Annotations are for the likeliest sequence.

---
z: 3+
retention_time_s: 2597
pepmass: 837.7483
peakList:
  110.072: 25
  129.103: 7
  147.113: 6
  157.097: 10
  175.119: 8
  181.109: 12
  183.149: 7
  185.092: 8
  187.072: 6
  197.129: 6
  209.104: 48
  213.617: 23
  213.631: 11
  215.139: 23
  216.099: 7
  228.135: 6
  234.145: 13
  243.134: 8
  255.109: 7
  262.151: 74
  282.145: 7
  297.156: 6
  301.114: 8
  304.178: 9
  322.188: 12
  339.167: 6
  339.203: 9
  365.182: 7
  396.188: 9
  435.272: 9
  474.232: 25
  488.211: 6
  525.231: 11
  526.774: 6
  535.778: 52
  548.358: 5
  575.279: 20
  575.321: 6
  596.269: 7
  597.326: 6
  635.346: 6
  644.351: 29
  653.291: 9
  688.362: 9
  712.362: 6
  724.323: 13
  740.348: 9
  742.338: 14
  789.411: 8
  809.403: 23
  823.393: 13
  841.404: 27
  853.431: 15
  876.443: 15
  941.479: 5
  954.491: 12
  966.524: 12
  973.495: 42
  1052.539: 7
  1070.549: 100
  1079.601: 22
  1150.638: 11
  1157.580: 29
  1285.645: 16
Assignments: {"157.097": "internal SP-CO", "175.119": "y1", "185.092": "internal SP", "187.072": "internal GE", "215.139": "a2", "216.099": "internal GSA", "228.135": "internal IGG", "243.134": "b2", "262.151": "y2", "282.145": "b3-H2O", "301.114": "internal GGGE", "339.167": "b4-H2O", "396.188": "b5-H2O", "474.232": "y4", "525.231": "b6-H2O", "526.774": "y10-H2O++", "535.778": "y10++", "575.279": "y5", "596.269": "b7-H2O", "597.326": "internal PPSTLT", "653.291": "b8-H2O", "688.362": "y6", "724.323": "b9-H2O", "742.338": "b9", "789.411": "y7", "823.393": "b10-H2O", "841.404": "b10", "876.443": "y8", "954.491": "b11", "973.495": "y9", "1052.539": "y10-H2O", "1070.549": "y10", "1157.580": "y11", "1285.645": "y13"}
Best match: EIGGGEAGAVIGGSAGASPPSTLTPDSR
Assignment confidence: very high
Theoretical neutral mass: 2510.2249 Da | Explained intensity: 62% | Cleavages seen: 15 of 27 | Source protein: Induced myeloid leukemia cell differentiation protein Mcl-1 (MCL1, Q07820) | Location: 47-74 | Measured neutral mass: 2510.223 Da | Stretches of unproven order: E1-I2, G3-A9, G12-A15, G16-A17, P25-D26

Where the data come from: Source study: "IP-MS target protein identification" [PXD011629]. Recorded for this sample: material: SDS-PAGE gel band of immunoprecipitate; treatment: immunoprecipitation with monoclonal antibody; extract: antibody pull-down, in-gel digest. Protein cleavage by trypsin. Dissociation method: HCD.